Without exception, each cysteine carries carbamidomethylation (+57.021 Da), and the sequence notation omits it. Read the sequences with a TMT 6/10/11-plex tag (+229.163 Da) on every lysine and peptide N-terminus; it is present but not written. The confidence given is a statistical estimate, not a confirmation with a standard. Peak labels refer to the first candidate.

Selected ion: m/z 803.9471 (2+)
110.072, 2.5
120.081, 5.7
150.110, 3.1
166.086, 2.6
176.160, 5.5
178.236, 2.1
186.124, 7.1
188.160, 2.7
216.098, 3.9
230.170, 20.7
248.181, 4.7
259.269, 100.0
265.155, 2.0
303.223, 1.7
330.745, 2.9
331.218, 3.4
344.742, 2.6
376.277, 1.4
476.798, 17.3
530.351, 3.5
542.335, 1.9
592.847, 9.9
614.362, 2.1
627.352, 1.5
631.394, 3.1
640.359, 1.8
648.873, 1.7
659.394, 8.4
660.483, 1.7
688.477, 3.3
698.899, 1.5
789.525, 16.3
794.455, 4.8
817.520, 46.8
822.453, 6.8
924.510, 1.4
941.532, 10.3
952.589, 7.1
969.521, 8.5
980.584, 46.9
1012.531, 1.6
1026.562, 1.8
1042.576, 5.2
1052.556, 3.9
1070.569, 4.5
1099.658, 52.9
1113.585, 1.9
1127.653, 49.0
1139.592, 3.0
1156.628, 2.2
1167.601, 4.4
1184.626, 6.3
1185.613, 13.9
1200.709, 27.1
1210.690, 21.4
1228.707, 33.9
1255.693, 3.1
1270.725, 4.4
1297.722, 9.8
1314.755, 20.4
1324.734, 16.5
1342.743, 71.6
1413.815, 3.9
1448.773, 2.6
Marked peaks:
166.086  y(1)
265.155  y(2)
331.218  b(1)
688.477  b(2)
817.520  b(3)
980.584  b(4)
1127.653  b(5)
1228.707  b(6)
1342.743  b(7)
1210.690  b(6)-H2O
1324.734  b(7)-H2O
303.223  a(1)
660.483  a(2)
789.525  a(3)
952.589  a(4)
1099.658  a(5)
1200.709  a(6)
1314.755  a(7)
216.098  int. TN
120.081  immonium F
230.170  cleaved tag
Putative IDs:
#1 TKEYFTNVF - 99%
Calculated mass: 1605.8808 Da | Precursor mass error: -0.7 ppm | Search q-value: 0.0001 | Protein match: Cysteine desulfurase SufS (sufS, O32164) | Order not fixed by the main ion series: none

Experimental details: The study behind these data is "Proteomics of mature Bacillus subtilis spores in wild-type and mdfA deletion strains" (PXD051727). Sample from Bacillus subtilis PY79. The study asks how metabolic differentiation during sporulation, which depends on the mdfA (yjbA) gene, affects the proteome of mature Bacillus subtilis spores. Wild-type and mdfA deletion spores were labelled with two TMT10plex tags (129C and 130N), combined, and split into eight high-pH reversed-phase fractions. The sample: strain: PY79; material: mature spores; extract: high pH reversed-phase peptide fraction; fraction: 6. Proteins were digested with trypsin. Run on Orbitrap Fusion.